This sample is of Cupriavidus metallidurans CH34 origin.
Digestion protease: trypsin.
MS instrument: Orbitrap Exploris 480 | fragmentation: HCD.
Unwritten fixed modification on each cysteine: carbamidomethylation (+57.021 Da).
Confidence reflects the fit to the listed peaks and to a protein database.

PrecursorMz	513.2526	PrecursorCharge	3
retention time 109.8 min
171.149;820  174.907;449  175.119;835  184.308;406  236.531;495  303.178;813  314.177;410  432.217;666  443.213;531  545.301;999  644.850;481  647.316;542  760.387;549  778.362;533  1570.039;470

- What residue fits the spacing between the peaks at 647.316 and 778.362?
  A residue mass of 131.040, that of methionine (M), matches the observed gap of 131.046.

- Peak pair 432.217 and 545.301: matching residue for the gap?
  The gap equals 113.084 and corresponds to leucine or isoleucine (L/I), which has a residue mass of 113.084.

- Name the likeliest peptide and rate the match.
  DLRDFMSQLEQR (confidence 0.99)

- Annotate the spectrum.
  545.301 is y4; 175.119 is y1; 303.178 is y2; 432.217 is y3; 760.387 is y6; 647.316 is b5; 778.362 is b6

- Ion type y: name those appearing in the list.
  y1, y2, y3, y4 and y6.

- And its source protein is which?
  3-octaprenyl-4-hydroxybenzoate carboxy-lyase (ubiD, Q1LJV5), residues 5 to 16.

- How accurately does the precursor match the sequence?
  The deviation from the calculated m/z of 513.2524 is +0.3 ppm.

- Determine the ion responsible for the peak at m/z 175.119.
  m/z 175.119 represents y1, namely the last residue (R), charge 1+.